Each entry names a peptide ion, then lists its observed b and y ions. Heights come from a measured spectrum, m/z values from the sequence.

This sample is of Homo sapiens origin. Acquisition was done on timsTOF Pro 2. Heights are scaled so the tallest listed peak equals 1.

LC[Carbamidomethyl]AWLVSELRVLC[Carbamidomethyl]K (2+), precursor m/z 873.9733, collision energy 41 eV
307.14/0.699 = y2
345.16/0.587 = b3
531.24/1.000 = b4
644.32/0.245 = b5
675.40/0.449 = y5
788.48/0.199 = y6
1004.56/0.398 = y8
1103.62/0.281 = y9
1327.72/0.250 = b11
1402.79/0.332 = y11
1473.82/0.184 = y12

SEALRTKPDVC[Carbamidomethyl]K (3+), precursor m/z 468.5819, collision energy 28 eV
288.12/0.080 = b3
307.14/0.542 = y2
309.65/0.137 = y5++
401.20/0.133 = b4
406.21/0.391 = y3
424.22/0.021 = y7++
499.77/0.176 = b9++
502.27/0.204 = y8++
521.24/0.085 = y4
557.30/0.400 = b5
558.81/0.174 = y9++
594.33/1.000 = y10++
618.29/0.583 = y5
658.85/0.387 = y11++
786.45/0.190 = b7
847.43/0.197 = y7
1097.59/0.073 = b10

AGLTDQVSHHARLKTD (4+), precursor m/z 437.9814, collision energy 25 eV
343.20/0.688 = b4
582.32/0.775 = y10++
646.35/0.093 = y11++
703.41/0.468 = y6
703.86/1.000 = y12++
754.38/0.537 = y13++
840.47/0.327 = y7
977.53/0.224 = y8
1064.56/0.210 = y9

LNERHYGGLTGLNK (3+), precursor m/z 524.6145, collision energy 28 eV
228.13/0.264 = b2
261.16/0.246 = y2
325.67/0.203 = b5++
357.18/0.307 = b3
374.24/0.278 = y3
407.20/0.250 = b6++
431.26/0.165 = y4
435.71/0.203 = b7++
461.75/0.235 = y9++
464.23/1.000 = b8++
513.28/0.404 = b4
520.77/0.548 = b9++
530.28/0.248 = y10++
532.31/0.503 = y5
571.29/0.271 = b10++
599.80/0.377 = b11++
608.33/0.190 = y11++
645.39/0.217 = y6
650.34/0.343 = b5
656.34/0.544 = b12++
672.85/0.235 = y12++
702.41/0.571 = y7
713.37/0.463 = b13++
729.88/0.901 = y13++
759.44/0.354 = y8
813.40/0.190 = b6
870.42/0.181 = b7
922.50/0.212 = y9
927.44/0.199 = b8
1040.53/0.052 = b9
1198.60/0.113 = b11

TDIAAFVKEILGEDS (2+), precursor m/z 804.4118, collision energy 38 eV
217.08/1.000 = b2
221.08/0.433 = y2
330.17/0.511 = b3
350.12/0.646 = y3
401.20/0.562 = b4
407.14/0.697 = y4
472.24/0.388 = b5
520.22/0.641 = y5
619.31/0.483 = b6
633.31/0.534 = y6
718.38/0.494 = b7
762.35/0.489 = y7
846.47/0.680 = b8
890.45/0.702 = y8
975.51/0.540 = b9
989.51/0.500 = y9
1088.60/0.556 = b10
1136.58/0.921 = y10
1201.68/0.871 = b11
1207.62/0.612 = y11
1258.70/0.405 = b12
1278.66/0.449 = y12
1387.75/0.388 = b13
1391.74/0.236 = y13

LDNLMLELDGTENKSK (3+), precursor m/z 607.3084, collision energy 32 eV
234.14/0.453 = y2
343.16/0.789 = b3
362.24/0.734 = y3
456.25/0.523 = b4
476.28/0.594 = y4
496.26/0.945 = y9++
560.78/1.000 = y10++
587.29/0.602 = b5
605.33/0.117 = y5
617.32/0.602 = y11++
682.84/0.945 = y12++
700.37/0.320 = b6
706.37/0.453 = y6
739.38/0.977 = y13++
763.39/0.719 = y7
793.89/0.070 = b14++
796.40/0.641 = y14++
829.41/0.680 = b7
837.41/0.773 = b15++
853.92/0.664 = y15++
878.42/0.641 = y8
942.50/0.164 = b8
991.51/0.492 = y9
1120.55/0.727 = y10
1233.63/0.414 = y11
1364.67/0.406 = y12

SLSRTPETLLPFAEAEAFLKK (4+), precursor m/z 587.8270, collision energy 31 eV
275.21/0.181 = y2
321.68/0.366 = b6++
386.20/0.659 = b7++
388.29/0.362 = y3
436.73/0.547 = b8++
444.26/0.427 = b4
493.27/0.398 = b9++
503.78/0.366 = y9++
535.36/0.377 = y4
545.30/0.315 = b5
549.81/0.359 = b10++
577.32/0.373 = y10++
606.40/0.493 = y5
625.84/0.949 = y11++
682.38/0.554 = y12++
735.44/0.109 = y6
771.40/0.297 = b7
789.45/0.290 = y14++
806.48/0.254 = y7
807.43/0.138 = b15++
853.97/0.283 = y15++
872.45/1.000 = b8
935.52/0.344 = y8
985.53/0.246 = b9
1006.56/0.475 = y9
1098.62/0.239 = b10
1153.63/0.264 = y10
1250.68/0.080 = y11